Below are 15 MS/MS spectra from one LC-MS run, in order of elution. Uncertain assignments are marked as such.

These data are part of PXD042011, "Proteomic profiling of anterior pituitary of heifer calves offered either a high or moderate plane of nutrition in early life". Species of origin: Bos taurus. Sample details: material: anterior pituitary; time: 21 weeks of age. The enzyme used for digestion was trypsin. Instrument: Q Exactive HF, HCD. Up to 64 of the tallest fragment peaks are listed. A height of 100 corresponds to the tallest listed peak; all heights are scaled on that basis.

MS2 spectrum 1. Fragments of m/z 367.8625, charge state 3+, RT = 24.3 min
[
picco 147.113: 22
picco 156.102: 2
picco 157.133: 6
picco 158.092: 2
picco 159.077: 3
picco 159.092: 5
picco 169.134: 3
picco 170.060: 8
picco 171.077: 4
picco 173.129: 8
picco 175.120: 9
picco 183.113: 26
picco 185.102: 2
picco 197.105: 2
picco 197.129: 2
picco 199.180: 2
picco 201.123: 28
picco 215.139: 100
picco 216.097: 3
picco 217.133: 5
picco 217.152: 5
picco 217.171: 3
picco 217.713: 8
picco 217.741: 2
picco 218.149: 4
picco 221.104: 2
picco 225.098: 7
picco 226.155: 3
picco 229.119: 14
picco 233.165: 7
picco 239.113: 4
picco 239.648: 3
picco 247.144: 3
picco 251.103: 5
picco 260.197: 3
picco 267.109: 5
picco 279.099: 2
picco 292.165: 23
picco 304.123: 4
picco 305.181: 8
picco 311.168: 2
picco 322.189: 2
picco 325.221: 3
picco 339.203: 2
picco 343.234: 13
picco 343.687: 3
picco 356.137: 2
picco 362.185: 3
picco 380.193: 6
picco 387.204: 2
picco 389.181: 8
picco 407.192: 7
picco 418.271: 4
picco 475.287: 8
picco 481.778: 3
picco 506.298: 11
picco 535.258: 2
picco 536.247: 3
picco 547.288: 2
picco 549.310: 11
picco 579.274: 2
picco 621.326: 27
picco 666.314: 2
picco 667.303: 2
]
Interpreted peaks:
* 147.113 = y1
* 218.149 = y2
* 305.181 = y3
* 418.271 = y4
* 549.310 = y5
* 343.687 = y6^2+
* 387.204 = y7^2+
* 216.097 = b2
* 201.123 = y2-NH3
* 311.168 = b3-H2O
* 535.258 = b5-H2O
* 536.247 = b5-NH3
* 666.314 = b6-H2O
* 362.185 = precursor-NH3^3+
Best match: QSLSHMLSAK
How sure: 99%
Calculated mass: 1100.5648 Da | Cleavages seen: 8 of 9 | Protein: Coatomer subunit beta (COPB1, A0JN39) | Position in protein: 637-646 | Taxon: Bos taurus

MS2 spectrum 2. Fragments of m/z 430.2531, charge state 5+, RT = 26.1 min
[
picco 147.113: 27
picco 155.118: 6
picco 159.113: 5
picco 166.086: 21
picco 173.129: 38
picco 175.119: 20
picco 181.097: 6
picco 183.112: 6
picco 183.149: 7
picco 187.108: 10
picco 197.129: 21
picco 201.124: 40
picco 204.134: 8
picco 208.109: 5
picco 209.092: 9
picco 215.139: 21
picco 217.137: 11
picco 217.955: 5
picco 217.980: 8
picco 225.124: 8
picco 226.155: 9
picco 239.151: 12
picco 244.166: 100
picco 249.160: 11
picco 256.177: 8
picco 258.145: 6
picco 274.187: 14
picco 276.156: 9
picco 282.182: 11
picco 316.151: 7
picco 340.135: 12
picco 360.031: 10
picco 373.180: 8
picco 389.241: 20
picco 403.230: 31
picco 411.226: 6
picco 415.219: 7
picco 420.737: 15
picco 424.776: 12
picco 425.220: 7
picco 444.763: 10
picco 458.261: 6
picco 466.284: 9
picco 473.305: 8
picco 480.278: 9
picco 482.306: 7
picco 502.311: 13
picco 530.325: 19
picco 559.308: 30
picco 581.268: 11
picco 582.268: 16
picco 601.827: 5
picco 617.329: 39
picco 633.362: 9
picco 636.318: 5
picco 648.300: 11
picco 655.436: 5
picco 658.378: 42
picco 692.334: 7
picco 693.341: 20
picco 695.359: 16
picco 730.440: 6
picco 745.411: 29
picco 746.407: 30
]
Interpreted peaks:
* 175.119 = y1
* 482.306 = y4
* 424.776 = y7^2+
* 473.305 = y8^2+
* 530.325 = y10^2+
* 256.177 = b2
* 444.763 = b9^2+
* 480.278 = b10^2+
* 601.827 = b13^2+
* 658.378 = b20^3+
* 239.151 = b2-NH3
* 746.407 = b16-H2O^2+
Best match: VRPPGRAPGAEGGPPLRPLPR
How sure: 90%
Calculated mass: 2146.2236 Da | Cleavages seen: 8 of 20 | Protein: Cation-independent mannose-6-phosphate receptor (IGF2R, P08169) | Position in protein: 2433-2453 | Taxon: Bos taurus

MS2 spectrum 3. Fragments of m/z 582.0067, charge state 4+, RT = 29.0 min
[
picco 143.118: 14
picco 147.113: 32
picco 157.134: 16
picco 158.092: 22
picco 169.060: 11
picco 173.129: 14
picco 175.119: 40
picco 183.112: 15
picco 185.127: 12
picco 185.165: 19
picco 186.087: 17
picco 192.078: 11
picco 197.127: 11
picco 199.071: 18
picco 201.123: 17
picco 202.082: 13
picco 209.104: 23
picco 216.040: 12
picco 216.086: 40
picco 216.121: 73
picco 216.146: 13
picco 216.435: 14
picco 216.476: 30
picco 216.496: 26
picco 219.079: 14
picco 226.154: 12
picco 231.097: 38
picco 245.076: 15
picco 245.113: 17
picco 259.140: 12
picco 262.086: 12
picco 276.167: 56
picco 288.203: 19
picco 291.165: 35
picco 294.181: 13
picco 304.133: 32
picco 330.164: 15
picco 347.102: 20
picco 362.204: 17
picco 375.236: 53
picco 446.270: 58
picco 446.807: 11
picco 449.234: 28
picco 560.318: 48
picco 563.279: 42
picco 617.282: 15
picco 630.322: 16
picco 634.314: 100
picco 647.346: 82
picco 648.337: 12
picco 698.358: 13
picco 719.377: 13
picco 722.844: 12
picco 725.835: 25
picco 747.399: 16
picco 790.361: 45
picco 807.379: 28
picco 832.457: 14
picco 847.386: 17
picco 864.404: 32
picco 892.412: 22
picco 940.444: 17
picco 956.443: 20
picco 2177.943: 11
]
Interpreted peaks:
* 175.119 = y1
* 276.167 = y2
* 375.236 = y3
* 446.270 = y4
* 560.318 = y5
* 647.346 = y6
* 807.379 = y7
* 864.404 = y8
* 226.154 = b2
* 940.444 = b8
* 158.092 = y1-NH3
* 259.140 = y2-NH3
* 630.322 = y6-NH3
* 790.361 = y7-NH3
* 847.386 = y8-NH3
* 347.102 = internal-C[Carbamidomethyl]EG
Best match: PKHEFSVDMTC[Carbamidomethyl]EGC[Carbamidomethyl]SNAVTR
How sure: 99%
Calculated mass: 2323.9984 Da | Cleavages seen: 10 of 19 | Protein: Copper transport protein ATOX1 (ATOX1, Q3T0E0) | Position in protein: 2-21 | Taxon: Bos taurus
Further peaks fit a co-eluting peptide: RHAEQERDELADEIANSASGK, charge 4, m/z 582.28; its peaks: y1 147.113, y3 291.165, y4 362.204, y5 449.234, y6 563.279, y7 634.314, y8 747.399

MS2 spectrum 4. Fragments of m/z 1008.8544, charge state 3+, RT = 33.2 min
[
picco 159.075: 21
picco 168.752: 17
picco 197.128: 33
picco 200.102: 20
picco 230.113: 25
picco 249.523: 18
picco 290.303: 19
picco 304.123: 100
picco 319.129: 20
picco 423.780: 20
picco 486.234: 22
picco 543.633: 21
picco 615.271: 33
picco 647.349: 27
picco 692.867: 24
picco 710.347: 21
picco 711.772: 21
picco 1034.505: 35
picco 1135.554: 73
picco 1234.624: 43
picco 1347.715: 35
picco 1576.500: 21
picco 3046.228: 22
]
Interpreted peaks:
* 1034.505 = y9
* 1135.554 = y10
* 1234.624 = y11
* 1347.715 = y12
* 159.075 = b2
* 230.113 = b3
* 486.234 = b5
* 615.271 = b6
* 710.347 = b7-H2O
* 197.128 = internal-PV
* 200.102 = internal-AQ
Best match: SAAQQELDGKPASPTPVIVTSQTANKEEK
How sure: 90%
Calculated mass: 3023.5411 Da | Cleavages seen: 8 of 28 | Protein: Coatomer subunit beta' (COPB2, P35605) | Position in protein: 847-875 | Taxon: Bos taurus

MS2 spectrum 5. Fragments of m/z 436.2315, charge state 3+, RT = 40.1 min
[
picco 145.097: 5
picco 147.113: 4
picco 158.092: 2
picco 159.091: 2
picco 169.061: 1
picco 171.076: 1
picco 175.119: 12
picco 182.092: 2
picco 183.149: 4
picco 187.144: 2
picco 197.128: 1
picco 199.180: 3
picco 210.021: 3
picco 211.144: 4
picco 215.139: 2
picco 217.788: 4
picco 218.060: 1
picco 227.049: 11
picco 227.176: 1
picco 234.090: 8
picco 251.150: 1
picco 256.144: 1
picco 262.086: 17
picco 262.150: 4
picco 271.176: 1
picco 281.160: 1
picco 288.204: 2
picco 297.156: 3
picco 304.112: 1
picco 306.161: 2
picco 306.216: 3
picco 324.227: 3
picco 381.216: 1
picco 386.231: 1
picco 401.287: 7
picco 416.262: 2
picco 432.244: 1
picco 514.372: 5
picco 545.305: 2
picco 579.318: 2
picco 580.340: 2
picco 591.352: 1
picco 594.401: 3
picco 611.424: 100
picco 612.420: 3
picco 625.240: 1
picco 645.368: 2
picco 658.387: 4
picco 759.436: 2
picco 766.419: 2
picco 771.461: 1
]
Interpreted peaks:
* 147.113 = y1
* 580.340 = y5
* 766.419 = y6
* 432.244 = y7^2+
* 169.061 = b2-H2O
* 159.091 = immonium W
Best match: EGGVTPWASFKK
How sure: 90%
Calculated mass: 1305.6717 Da | Cleavages seen: 4 of 11 | Protein: A-kinase anchoring protein 12 (AKAP12, A0A3Q1MSB2) | Position in protein: 579-590 | Taxon: Bos taurus

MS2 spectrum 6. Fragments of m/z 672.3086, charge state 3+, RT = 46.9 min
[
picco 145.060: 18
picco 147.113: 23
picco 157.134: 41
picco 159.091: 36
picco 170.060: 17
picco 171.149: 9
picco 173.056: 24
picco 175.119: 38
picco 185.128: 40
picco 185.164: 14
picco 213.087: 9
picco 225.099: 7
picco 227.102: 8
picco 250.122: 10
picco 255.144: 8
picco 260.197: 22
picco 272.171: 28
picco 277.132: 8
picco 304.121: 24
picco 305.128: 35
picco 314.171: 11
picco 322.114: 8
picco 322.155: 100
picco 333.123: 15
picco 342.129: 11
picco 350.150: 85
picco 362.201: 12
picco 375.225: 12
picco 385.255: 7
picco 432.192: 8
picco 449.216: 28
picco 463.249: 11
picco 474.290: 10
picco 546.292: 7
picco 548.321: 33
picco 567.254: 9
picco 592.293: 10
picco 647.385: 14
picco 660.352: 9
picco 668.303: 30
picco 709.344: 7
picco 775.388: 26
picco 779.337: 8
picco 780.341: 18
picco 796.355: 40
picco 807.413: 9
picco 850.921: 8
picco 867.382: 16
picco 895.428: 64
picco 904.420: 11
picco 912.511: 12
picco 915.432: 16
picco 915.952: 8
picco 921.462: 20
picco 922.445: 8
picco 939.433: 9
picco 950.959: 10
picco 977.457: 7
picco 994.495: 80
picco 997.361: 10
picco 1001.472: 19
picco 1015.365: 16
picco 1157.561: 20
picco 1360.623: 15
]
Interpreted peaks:
* 175.119 = y1
* 272.171 = y2
* 385.255 = y3
* 548.321 = y4
* 647.385 = y5
* 807.413 = y6
* 921.462 = y7
* 546.292 = y9^2+
* 255.144 = y2-NH3
* 904.420 = y7-NH3
Best match: C[Carbamidomethyl]KDGYQGDGLNC[Carbamidomethyl]VYIPR
How sure: 90%
Calculated mass: 2013.9037 Da | Cleavages seen: 8 of 16 | Protein: Nephronectin (NPNT, A0AAA9SAW4) | Position in protein: 259-275 | Taxon: Bos taurus

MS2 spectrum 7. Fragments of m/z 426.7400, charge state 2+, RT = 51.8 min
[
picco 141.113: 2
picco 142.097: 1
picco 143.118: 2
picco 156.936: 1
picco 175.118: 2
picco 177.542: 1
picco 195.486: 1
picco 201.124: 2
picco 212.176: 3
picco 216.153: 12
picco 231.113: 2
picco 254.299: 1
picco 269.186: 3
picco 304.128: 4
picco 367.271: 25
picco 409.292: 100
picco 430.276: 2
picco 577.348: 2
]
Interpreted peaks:
* 175.118 = y1
* 430.276 = y4
* 577.348 = y5
Best match: QFFALAR
How sure: 90%
Calculated mass: 851.4654 Da | Cleavages seen: 3 of 6 | Protein: Ral transcription factor IIIC subunit 1 (GTF3C1, E1BNY8) | Position in protein: 1748-1754 | Taxon: Bos taurus

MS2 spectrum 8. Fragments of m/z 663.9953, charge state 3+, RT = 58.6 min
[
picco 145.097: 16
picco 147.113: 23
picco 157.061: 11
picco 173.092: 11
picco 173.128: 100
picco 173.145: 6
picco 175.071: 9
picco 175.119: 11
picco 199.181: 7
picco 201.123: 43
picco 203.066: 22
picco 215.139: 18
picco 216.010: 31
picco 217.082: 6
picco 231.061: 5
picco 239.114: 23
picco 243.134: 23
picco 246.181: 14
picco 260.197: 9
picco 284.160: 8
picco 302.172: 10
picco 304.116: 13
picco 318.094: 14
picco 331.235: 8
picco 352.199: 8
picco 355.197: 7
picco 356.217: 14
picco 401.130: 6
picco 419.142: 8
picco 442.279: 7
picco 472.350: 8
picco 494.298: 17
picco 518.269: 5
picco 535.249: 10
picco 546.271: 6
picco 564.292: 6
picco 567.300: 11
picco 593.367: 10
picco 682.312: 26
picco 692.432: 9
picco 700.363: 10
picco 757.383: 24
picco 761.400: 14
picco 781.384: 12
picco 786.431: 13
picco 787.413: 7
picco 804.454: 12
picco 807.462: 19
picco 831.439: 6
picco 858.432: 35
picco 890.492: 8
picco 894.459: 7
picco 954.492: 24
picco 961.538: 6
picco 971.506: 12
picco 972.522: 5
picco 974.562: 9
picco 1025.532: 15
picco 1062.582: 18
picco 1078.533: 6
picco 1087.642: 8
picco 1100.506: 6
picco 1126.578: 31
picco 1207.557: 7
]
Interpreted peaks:
* 147.113 = y1
* 246.181 = y2
* 472.350 = y4
* 831.439 = y7
* 786.431 = y13^2+
* 894.459 = y15^2+
* 203.066 = b2
* 318.094 = b3
* 419.142 = b4
* 401.130 = b4-H2O
* 175.071 = a2
Best match: SDDTPNRPYLDEDLLVK
How sure: 90%
Calculated mass: 1988.9691 Da | Cleavages seen: 7 of 16 | Protein: Secretogranin-2 (SCG2, P20616) | Position in protein: 572-588 | Taxon: Bos taurus
Further peaks fit a co-eluting peptide: TVTAM[Oxidation]DVVYALK, charge 2, m/z 663.85; its peaks: b2 201.123, y2 260.197, b3 302.172, y3 331.235, y4 494.298, y5 593.367, y6 692.432, y7 807.462, y8 954.492, y9 1025.532, y10 1126.578

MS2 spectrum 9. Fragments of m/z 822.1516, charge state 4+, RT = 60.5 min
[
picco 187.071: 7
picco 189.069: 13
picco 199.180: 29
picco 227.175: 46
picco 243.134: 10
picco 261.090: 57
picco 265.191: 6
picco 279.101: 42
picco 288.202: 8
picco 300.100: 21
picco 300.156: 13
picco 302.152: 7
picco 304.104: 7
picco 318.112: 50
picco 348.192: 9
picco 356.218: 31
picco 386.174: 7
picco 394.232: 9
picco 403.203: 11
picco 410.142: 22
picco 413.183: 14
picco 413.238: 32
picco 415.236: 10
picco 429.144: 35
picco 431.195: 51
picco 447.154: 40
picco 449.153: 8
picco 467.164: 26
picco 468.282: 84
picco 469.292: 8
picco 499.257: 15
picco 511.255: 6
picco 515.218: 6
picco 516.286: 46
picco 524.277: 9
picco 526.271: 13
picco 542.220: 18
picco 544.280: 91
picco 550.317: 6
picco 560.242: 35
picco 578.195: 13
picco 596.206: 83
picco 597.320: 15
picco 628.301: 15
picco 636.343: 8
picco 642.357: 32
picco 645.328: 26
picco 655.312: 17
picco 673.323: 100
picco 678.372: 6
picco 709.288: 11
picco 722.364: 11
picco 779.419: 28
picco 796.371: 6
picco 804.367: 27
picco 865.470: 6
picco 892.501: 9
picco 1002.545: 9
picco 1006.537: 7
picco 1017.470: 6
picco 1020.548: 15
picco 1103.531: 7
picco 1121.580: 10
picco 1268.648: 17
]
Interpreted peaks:
* 550.317 = y5
* 678.372 = y6
* 1006.537 = y9
* 1121.580 = y10
* 1268.648 = y11
* 636.343 = b6
* 796.371 = b7
* 673.323 = b18^3+
Best match: KGDVVHC[Carbamidomethyl]WYTGTLQDGTVFDTNIQTSSKK
How sure: 90%
Calculated mass: 3284.5772 Da | Cleavages seen: 7 of 28 | Protein: Peptidyl-prolyl cis-trans isomerase FKBP3 (FKBP3, P26884) | Position in protein: 127-155 | Taxon: Bos taurus

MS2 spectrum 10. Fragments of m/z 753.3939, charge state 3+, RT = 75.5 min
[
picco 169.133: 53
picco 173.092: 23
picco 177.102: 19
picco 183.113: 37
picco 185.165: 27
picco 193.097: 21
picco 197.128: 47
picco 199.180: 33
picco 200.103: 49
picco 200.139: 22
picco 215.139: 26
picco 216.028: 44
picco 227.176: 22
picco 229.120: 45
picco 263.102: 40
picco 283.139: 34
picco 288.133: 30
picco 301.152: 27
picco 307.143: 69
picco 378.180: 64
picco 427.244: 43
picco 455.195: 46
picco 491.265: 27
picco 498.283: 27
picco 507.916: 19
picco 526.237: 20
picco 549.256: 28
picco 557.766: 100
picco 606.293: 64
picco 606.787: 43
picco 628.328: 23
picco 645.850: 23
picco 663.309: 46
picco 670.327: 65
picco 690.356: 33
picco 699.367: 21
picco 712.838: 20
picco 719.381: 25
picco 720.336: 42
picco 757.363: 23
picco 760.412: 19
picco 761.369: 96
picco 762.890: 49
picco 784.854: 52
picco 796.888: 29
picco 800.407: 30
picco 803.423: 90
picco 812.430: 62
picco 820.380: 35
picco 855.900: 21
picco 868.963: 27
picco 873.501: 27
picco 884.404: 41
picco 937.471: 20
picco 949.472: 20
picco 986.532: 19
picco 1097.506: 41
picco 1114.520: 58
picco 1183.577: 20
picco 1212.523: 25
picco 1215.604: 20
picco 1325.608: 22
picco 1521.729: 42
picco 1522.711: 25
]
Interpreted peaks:
* 227.176 = b2
* 645.850 = b11^2+
* 719.381 = b12^2+
* 762.890 = b13^2+
* 812.430 = b14^2+
* 868.963 = b15^2+
* 229.120 = y2-H2O
* 803.423 = y8-H2O
* 199.180 = a2
Best match: LIDRLNEHGIEFSVISSTEV
How sure: 90%
Calculated mass: 2257.1590 Da | Cleavages seen: 6 of 19 | Protein: Saccharopine dehydrogenase-like oxidoreductase (SCCPDH, Q3T067) | Position in protein: 410-429 | Taxon: Bos taurus

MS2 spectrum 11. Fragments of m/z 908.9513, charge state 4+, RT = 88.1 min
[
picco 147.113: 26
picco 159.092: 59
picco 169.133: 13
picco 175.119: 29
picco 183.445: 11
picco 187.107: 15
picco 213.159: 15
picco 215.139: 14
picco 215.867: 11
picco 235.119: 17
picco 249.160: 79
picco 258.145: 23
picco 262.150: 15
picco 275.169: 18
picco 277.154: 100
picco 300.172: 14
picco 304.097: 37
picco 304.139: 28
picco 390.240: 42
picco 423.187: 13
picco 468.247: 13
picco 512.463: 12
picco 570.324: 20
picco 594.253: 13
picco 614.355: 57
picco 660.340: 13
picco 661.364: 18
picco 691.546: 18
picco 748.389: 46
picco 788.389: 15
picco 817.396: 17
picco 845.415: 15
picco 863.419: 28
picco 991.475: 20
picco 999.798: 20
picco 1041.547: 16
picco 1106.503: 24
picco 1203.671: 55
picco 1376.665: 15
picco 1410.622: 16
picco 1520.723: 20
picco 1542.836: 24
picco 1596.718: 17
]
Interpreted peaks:
* 175.119 = y1
* 262.150 = y2
* 661.364 = y6
* 748.389 = y7
* 863.419 = y8
* 991.475 = y9
* 1106.503 = y10
* 999.798 = y27^3+
* 277.154 = b2
* 390.240 = b3
* 845.415 = y8-H2O
* 1376.665 = b24-H2O^2+
* 249.160 = a2
* 187.107 = internal-VS
* 213.159 = internal-LV
* 235.119 = internal-PH
Best match: LYLVFPHDSSALSSSFHHLQLFDQDSSNVVSR
How sure: 90%
Calculated mass: 3631.7696 Da | Cleavages seen: 10 of 31 | Protein: TBC1 domain family member 17 (TBC1D17, F1N196) | Position in protein: 183-214 | Taxon: Bos taurus

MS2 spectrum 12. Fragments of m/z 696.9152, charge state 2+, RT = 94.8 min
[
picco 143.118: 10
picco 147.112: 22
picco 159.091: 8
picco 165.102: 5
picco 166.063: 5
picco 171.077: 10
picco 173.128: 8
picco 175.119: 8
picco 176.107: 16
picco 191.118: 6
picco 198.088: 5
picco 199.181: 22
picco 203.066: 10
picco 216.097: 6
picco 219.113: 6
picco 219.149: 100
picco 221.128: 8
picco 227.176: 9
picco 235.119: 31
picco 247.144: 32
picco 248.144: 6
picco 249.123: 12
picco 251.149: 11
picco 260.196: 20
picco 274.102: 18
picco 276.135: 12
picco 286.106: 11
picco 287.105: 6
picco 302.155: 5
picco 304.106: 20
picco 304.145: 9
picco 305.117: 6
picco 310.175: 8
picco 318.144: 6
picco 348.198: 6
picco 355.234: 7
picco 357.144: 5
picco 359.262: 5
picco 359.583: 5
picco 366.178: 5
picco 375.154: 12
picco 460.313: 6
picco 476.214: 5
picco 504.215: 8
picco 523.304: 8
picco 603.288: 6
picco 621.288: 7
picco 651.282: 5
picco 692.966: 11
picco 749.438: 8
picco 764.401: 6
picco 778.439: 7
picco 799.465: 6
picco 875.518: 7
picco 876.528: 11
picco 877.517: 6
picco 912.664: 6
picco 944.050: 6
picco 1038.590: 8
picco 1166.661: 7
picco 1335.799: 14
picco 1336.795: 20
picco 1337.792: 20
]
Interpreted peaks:
* 147.112 = y1
* 310.175 = y2
* 778.439 = y6
* 1038.590 = y8
* 1166.661 = y9
* 227.176 = b2
* 355.234 = b3
* 199.181 = a2
Best match: LLQFIQNIIYK
How sure: 90%
Calculated mass: 1391.8177 Da | Cleavages seen: 5 of 10 | Protein: Elongator complex protein 4 (ELP4, Q2TBH6) | Position in protein: 226-236 | Taxon: Bos taurus

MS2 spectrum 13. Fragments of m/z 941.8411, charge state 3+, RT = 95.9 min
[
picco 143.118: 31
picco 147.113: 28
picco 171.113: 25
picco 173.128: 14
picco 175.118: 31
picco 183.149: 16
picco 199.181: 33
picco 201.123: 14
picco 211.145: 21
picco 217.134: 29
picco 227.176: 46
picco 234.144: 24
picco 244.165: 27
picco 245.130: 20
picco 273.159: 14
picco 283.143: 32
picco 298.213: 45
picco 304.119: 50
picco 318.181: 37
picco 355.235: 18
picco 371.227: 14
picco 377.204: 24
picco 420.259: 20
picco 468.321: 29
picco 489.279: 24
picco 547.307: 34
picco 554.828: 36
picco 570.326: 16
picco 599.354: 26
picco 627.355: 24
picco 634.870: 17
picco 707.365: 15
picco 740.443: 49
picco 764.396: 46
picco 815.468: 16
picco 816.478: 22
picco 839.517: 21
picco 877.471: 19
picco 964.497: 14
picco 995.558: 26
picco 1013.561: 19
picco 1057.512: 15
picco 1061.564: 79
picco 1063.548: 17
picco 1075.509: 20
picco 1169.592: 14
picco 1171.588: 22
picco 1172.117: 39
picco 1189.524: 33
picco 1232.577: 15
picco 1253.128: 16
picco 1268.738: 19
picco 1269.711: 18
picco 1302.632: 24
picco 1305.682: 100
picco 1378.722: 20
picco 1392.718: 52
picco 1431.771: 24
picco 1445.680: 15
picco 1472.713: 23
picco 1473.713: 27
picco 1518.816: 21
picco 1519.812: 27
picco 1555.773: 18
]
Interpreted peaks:
* 147.113 = y1
* 234.144 = y2
* 707.365 = y6
* 764.396 = y7
* 877.471 = y8
* 964.497 = y9
* 1061.564 = y10
* 1305.682 = y12
* 1392.718 = y13
* 1555.773 = y14
* 627.355 = b7
* 740.443 = b8
* 839.517 = b9
* 420.259 = b9^2+
* 1013.561 = b11
* 599.354 = b13^2+
* 1268.738 = b14
* 634.870 = b14^2+
* 1431.771 = b15
* 1518.816 = b16
* 995.558 = b11-H2O
* 554.828 = b12-H2O^2+
* 143.118 = internal-LG-CO
* 171.113 = internal-LG
* 173.128 = internal-SI-CO
* 201.123 = internal-SI
* 217.134 = internal-PF-CO
* 245.130 = internal-PF
* 1519.812 = b16 M+1
Best match: RGGGSIVIVSSIAAYSPFPSLGPYNVSK
How sure: 99%
Calculated mass: 2822.4967 Da | Cleavages seen: 15 of 27 | Protein: Dehydrogenase/reductase SDR family member 4 (DHRS4, Q8SPU8) | Position in protein: 160-187 | Taxon: Bos taurus

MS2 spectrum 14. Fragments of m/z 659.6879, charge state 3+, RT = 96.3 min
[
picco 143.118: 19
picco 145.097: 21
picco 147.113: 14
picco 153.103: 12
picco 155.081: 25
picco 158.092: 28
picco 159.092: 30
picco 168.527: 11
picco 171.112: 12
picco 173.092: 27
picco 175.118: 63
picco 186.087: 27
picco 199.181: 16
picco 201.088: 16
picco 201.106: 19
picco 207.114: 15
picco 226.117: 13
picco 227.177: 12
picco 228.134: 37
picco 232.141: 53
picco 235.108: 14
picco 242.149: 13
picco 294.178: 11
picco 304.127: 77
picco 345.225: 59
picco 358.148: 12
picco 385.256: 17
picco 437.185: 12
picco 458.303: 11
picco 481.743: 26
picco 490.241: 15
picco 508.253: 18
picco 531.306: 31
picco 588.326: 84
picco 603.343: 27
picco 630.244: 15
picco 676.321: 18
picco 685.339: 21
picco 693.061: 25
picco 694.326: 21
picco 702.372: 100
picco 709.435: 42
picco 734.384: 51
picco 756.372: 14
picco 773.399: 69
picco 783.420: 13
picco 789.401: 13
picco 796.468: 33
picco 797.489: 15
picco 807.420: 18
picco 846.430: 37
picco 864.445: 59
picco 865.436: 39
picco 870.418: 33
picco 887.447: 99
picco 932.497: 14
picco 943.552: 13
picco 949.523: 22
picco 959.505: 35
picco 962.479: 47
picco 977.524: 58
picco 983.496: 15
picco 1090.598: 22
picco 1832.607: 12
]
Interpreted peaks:
* 175.118 = y1
* 232.141 = y2
* 345.225 = y3
* 531.306 = y4
* 588.326 = y5
* 702.372 = y6
* 773.399 = y7
* 887.447 = y8
* 201.088 = b2
* 508.253 = b5
* 694.326 = b6
* 807.420 = b7
* 864.445 = b8
* 977.524 = b9
* 1090.598 = b10
* 158.092 = y1-NH3
* 685.339 = y6-NH3
* 756.372 = y7-NH3
* 870.418 = y8-NH3
* 983.496 = y9-NH3
* 490.241 = b5-H2O
* 676.321 = b6-H2O
* 789.401 = b7-H2O
* 846.430 = b8-H2O
* 959.505 = b9-H2O
* 173.092 = a2
* 949.523 = a9
* 143.118 = internal-IG-CO
* 171.112 = internal-IG
* 186.087 = internal-NA
* 199.181 = internal-LL-CO
* 227.177 = internal-LL
* 228.134 = internal-LN
* 242.149 = internal-AIG
* 159.092 = immonium W
Best match: EAIGHWLGLLNANGWIGR
How sure: 99%
Calculated mass: 1976.0381 Da | Cleavages seen: 14 of 17 | Protein: Mannosyl-oligosaccharide glucosidase (MOGS, A0A3Q1M9D9) | Position in protein: 471-488 | Taxon: Bos taurus

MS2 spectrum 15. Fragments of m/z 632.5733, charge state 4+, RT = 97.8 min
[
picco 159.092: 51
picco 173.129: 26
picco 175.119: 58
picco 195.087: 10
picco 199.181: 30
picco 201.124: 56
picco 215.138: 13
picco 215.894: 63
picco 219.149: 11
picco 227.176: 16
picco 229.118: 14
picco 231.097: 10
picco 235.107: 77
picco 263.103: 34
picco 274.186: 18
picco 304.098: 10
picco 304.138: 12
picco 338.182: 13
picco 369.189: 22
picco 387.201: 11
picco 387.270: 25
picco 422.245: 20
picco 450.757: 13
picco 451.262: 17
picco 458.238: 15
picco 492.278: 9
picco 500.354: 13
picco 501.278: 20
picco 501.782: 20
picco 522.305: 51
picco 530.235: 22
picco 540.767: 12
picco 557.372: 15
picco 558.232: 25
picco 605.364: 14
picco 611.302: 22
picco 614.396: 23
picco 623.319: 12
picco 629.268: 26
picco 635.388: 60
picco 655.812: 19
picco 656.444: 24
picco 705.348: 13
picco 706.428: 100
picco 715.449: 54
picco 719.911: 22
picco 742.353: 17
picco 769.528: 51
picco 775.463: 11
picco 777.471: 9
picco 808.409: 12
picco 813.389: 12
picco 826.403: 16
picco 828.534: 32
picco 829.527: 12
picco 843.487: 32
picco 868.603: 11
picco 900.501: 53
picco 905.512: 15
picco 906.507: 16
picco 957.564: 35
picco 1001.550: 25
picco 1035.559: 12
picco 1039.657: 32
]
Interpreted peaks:
* 175.119 = y1
* 540.767 = y11^2+
* 655.812 = y13^2+
* 705.348 = y14^2+
* 826.403 = y16^2+
* 219.149 = a2
Best match: VFGLNTLMEIVTEAGPGSGEGHRR
How sure: 60%
Further peaks fit a co-eluting peptide: LLGNVLVVVLAR, charge 2, m/z 633.42; its peaks: b2 227.176, y5 557.372, y6 656.444, y7 769.528, y10 1039.657